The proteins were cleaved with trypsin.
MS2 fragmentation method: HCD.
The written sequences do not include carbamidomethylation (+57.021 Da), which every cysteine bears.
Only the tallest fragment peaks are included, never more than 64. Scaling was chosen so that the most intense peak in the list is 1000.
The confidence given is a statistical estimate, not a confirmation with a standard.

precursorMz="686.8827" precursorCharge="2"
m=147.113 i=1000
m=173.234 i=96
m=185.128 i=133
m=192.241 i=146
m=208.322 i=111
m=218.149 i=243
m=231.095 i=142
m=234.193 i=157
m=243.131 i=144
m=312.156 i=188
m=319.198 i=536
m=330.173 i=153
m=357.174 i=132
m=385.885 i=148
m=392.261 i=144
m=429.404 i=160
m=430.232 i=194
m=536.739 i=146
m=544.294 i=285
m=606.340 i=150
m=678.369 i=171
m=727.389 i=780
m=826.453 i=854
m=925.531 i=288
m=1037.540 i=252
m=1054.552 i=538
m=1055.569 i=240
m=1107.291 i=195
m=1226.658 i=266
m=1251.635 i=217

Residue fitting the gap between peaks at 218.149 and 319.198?
The gap amounts to 101.049; the matching residue is threonine (T) at residue mass 101.048.

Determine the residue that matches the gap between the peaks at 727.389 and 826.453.
The distance between the peaks is 99.064, which fits the residue mass of valine (V), 99.068.

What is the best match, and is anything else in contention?
#1 RWALAEVVETAK, very strong, 99%

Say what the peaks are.
- 147.113: y1
- 185.128: int(AL)
- 218.149: y2
- 231.095: int(ET)
- 319.198: y3
- 430.232: y4-H2O
- 678.369: prec-NH3²⁺
- 727.389: b6
- 826.453: b7
- 925.531: b8
- 1037.540: b9-NH3
- 1054.552: b9
- 1226.658: b11

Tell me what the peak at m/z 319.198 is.
m/z 319.198 corresponds to y3, i.e. the last 3 residues (TAK), charge 1+.

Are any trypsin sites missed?
Yes: after R1 (1 in all).

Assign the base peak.
Assignment for m/z 147.113: y1, i.e. the last residue (K), charge 1+.

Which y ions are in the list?
y1, y2 and y3.